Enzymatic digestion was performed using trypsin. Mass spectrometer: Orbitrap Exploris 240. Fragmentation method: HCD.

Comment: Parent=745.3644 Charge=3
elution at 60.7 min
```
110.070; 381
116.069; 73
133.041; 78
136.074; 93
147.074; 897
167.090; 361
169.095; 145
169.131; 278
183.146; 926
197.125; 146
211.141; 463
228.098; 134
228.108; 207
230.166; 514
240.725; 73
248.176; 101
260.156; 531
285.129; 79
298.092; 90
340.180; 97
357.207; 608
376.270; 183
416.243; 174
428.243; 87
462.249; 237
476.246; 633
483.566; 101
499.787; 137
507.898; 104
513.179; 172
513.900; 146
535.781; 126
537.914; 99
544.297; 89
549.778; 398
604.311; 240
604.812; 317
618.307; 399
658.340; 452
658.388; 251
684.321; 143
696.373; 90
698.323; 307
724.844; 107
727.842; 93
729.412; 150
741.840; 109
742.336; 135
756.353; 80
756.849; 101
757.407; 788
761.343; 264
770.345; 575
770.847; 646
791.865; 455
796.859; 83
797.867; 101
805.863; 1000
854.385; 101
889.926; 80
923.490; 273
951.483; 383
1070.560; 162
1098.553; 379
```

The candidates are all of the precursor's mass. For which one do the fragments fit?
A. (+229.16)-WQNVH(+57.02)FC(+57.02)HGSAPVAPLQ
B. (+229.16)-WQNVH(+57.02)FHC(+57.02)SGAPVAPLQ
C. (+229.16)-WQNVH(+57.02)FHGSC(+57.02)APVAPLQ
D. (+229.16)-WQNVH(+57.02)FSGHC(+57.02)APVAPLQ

B, sequence (+229.16)-WQNVH(+57.02)FHC(+57.02)SGAPVAPLQ. Matches (b and y ions) = 15 for A, 17 for B, 15 for C and 14 for D.

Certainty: strong
Peak annotations: 110.07 = imm(H); 133.04 = imm(C(cam)); 147.07 = y1; 169.10 = internal-AP; 169.13 = internal-PV-CO; 183.15 = internal-PL-CO; 197.13 = internal-PV; 211.14 = internal-PL; 230.17 = tag ion; 260.16 = y2; 285.13 = internal-FH; 298.09 = internal-HC(+57.02); 340.18 = y3-NH3; 357.21 = y3; 416.24 = b1; 428.24 = y4; 476.25 = b5 2+; 544.30 = b2; 549.78 = b6 2+; 618.31 = b7 2+; 658.34 = b3; 698.32 = b8 2+; 729.41 = a4; 741.84 = b9 2+; 742.34 = b9 2+ isotope; 757.41 = b4; 761.34 = b10-H2O 2+; 770.35 = b10 2+; 770.85 = b10 2+ isotope; 796.86 = b11-H2O 2+; 805.86 = b11 2+; 854.39 = b12 2+; 923.49 = a5; 951.48 = b5; 1070.56 = a6; 1098.55 = b6